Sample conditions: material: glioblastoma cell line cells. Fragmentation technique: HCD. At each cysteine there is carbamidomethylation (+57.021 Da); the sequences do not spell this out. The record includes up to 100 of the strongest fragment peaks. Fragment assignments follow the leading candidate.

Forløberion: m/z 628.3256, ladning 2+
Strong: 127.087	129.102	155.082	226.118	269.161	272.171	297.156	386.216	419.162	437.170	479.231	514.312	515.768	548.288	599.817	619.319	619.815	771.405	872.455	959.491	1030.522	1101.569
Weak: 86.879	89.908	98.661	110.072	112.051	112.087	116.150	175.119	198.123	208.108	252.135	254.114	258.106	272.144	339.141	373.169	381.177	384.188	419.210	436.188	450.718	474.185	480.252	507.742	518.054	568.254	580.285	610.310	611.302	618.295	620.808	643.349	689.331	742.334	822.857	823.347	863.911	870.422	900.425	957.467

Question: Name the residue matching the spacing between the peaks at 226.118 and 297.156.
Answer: The spacing of 71.038 matches alanine (A), whose residue mass is 71.037.

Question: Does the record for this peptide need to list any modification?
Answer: Negative.

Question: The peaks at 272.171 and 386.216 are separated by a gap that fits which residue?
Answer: The match is asparagine (N): gap 114.045, residue mass 114.043.

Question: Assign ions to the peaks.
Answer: 112.087 Imm-R-NH3, 127.087 a2+, 155.082 b2+, 175.119 y1+, 198.123 a3+, 208.108 b3-H2O+, 226.118 b3+, 269.161 a4+, 272.171 y2+, 297.156 b4+, 384.188 b5+, 386.216 y3+, 480.252 y8++, 514.312 y4+, 515.768 y9++, 599.817 y11++, 619.319 precursor-H2O++, 619.815 precursor-NH3++, 643.349 y5+, 742.334 b8+, 771.405 y6+, 870.422 b9+, 872.455 y7+, 959.491 y8+, 1030.522 y9+, 1101.569 y10+

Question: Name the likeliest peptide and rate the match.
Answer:
1. GPAASTQEKNPR | 0.99

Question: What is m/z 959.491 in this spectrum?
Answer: The peak at m/z 959.491 is assigned to y8+, which represents the last 8 residues (STQEKNPR), charge 1+.

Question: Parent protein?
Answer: Condensin complex subunit 1 (NCAPD2, Q15021), residues 572 to 583.